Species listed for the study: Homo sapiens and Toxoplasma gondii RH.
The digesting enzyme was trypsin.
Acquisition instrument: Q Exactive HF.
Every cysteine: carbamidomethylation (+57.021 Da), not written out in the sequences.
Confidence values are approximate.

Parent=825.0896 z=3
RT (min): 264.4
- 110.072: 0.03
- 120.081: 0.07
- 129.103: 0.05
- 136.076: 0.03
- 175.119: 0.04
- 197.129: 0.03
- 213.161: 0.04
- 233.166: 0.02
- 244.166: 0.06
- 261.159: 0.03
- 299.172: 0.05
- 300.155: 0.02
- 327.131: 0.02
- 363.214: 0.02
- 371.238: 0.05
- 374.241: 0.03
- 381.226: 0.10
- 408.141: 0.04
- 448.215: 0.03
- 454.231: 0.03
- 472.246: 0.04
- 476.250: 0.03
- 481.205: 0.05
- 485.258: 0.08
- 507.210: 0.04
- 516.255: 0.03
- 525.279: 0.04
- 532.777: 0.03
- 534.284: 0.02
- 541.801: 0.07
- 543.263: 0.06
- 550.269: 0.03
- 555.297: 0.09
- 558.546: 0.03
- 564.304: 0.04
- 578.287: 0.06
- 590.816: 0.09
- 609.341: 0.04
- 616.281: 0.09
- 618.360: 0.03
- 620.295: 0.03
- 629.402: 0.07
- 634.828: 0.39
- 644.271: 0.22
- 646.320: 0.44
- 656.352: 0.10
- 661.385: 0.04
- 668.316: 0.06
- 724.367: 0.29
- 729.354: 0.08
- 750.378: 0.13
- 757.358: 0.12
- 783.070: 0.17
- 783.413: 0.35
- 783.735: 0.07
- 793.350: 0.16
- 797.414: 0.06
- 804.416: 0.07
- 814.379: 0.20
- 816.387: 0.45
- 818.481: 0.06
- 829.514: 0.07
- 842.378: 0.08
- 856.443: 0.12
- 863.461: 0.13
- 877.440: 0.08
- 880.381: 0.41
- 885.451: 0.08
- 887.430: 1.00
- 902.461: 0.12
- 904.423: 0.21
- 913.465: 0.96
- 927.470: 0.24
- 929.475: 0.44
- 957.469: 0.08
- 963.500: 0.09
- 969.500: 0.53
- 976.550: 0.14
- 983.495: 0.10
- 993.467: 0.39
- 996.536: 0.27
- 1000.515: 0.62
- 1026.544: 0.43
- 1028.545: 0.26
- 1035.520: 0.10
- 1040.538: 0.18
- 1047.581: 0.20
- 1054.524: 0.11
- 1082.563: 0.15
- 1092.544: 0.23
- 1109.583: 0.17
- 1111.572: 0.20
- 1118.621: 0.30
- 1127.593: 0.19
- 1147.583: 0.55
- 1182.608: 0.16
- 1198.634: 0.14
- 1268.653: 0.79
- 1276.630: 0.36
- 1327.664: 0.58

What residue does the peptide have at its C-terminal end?
Arginine, i.e. R.

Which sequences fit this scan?
LPSRDEVTAIADLVLSM(+15.99)PTSGER
Confidence: 90%

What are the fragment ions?
175.119  y(1)+
300.155  int. IAD
448.215  y(4)+
476.250  b(9)-H2O++
485.258  b(9)++
541.801  b(10)++
634.828  b(12)++
646.320  y(6)+
729.354  y(7)-CH4SO+
793.350  y(7)+
797.414  b(7)+
816.387  y(8)-CH4SO+
880.381  y(8)+
929.475  y(9)-CH4SO+
969.500  b(9)+
993.467  y(9)+
1092.544  y(10)+
1268.653  b(12)+
Likely also present: KIEIGDGAELTAEFLYDEVHPK/3 at m/z 825.42, with y(2)+ 244.166, y(3)+ 381.226, y(6)+ 724.367, y(7)+ 887.430, b(9)+ 913.465, y(8)+ 1000.515, b(10)+ 1026.544, b(11)+ 1127.593, y(9)+ 1147.583, b(12)+ 1198.634, y(10)+ 1276.630